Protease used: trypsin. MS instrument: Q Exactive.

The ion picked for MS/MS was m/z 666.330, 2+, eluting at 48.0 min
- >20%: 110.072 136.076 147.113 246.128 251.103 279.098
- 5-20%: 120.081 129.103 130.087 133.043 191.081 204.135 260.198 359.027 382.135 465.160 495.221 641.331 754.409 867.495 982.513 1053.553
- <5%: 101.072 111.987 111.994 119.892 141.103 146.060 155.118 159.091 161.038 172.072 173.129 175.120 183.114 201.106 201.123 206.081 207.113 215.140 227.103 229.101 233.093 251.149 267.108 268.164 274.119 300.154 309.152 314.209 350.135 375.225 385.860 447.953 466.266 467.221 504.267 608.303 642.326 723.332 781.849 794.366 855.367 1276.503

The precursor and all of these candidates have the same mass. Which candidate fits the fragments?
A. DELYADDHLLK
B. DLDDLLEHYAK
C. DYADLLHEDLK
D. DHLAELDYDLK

Chosen: C (DYADLLHEDLK). Matches (b and y ions) = 2 for A, 1 for B, 12 for C and 4 for D.

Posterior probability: 99%
Ions assigned: 110.072: Imm-H, 129.103: y1-H2O, 130.087: y1-NH3, 136.076: Imm-Y, 147.113: y1, 251.103: a2, 251.149: internal-LH, 260.198: y2, 267.108: internal-HE, 279.098: b2, 300.154: internal-ADL, 350.135: b3, 375.225: y3, 382.135: internal-HED, 465.160: b4, 495.221: internal-LHED, 504.267: y4, 641.331: y5, 754.409: y6, 867.495: y7, 982.513: y8, 1053.553: y9